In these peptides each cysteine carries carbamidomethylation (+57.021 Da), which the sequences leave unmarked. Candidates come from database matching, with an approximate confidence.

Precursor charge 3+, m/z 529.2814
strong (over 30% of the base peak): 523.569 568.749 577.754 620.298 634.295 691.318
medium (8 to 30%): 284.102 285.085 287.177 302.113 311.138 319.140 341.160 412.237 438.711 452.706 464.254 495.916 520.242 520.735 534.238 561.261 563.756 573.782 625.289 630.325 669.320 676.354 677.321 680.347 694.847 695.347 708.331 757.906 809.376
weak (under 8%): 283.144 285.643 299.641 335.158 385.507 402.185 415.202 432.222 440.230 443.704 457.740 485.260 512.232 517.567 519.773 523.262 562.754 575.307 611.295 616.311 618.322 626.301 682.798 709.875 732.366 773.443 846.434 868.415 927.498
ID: APERPLLTFEQER
Reliability: fairly high
Elemental formula: C70H112N20O22
Mass error: -2.3 ppm
From protein: Long-chain fatty acid--CoA ligase (MXAN_7148, Q1CWG2)
Taxon: Myxococcus xanthus
Measured neutral mass: 1584.822 Da
Residues the ladder does not order: P2-L7, Q11-R13
Fragment annotation: 432.222 [y(3)], 561.261 [y(4)], 708.331 [y(5)], 757.906 [y(12)^2], 809.376 [y(6)]

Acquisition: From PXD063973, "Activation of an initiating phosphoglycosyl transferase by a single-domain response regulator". Taxon: Myxococcus xanthus DK 1622. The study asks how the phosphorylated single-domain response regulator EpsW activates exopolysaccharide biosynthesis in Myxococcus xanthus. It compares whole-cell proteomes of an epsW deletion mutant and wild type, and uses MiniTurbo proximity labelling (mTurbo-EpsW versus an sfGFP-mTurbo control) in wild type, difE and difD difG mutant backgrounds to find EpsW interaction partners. Protease for the digest: trypsin. Instrument used: Orbitrap Exploris 480. Fragmentation used: HCD.